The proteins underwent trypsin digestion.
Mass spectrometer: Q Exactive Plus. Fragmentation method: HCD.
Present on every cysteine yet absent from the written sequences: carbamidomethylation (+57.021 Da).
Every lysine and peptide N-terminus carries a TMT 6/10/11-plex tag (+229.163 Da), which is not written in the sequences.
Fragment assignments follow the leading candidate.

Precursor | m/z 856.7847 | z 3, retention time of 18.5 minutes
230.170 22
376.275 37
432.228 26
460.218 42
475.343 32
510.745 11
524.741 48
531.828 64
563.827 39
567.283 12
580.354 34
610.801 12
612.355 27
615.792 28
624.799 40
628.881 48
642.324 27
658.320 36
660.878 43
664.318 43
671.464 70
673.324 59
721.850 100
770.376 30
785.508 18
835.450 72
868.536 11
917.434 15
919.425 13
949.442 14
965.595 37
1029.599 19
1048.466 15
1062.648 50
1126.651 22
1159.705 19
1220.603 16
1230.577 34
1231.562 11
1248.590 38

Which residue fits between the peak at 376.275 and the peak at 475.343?
The match is valine (V): gap 99.068, residue mass 99.068.

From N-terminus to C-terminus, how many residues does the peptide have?
The peptide is 19 residues long.

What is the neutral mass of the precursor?
2567.332 Da, from (m/z − 1.00728) × 3.

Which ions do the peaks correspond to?
230.17  intact tag
376.28  y1
432.23  b2
460.22  b6 2+
475.34  y2
524.74  b7 2+
531.83  y8-CH4SO 2+
563.83  y8 2+
580.35  y9-CH4SO 2+
612.36  y9 2+
615.79  b9-H2O 2+
624.80  b9 2+
628.88  y10-CH4SO 2+
660.88  y10 2+
664.32  b10-H2O 2+
671.46  y4
673.32  b10 2+
721.85  b11 2+
770.38  b12 2+
785.51  y5
835.45  parent-CH4SO 3+
919.43  b6
949.44  b15 2+
965.60  y7-CH4SO
1029.60  y7
1048.47  b7
1062.65  y8-CH4SO
1126.65  y8
1159.71  y9-CH4SO
1230.58  b9-H2O
1231.56  b9-NH3
1248.59  b9

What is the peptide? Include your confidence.
SDSREDEISPPPPM[Oxidation]NPVVK 99%

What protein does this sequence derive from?
cAMP-dependent protein kinase type I-alpha regulatory subunit (PRKAR1A, Q5ZM91), residues 75 to 93.

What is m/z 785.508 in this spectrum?
The peak at m/z 785.508 comes from y5, that is, the last 5 residues (NPVVK), charge 1+.

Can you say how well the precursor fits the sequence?
Theoretical m/z 856.7842; mass error +0.6 ppm.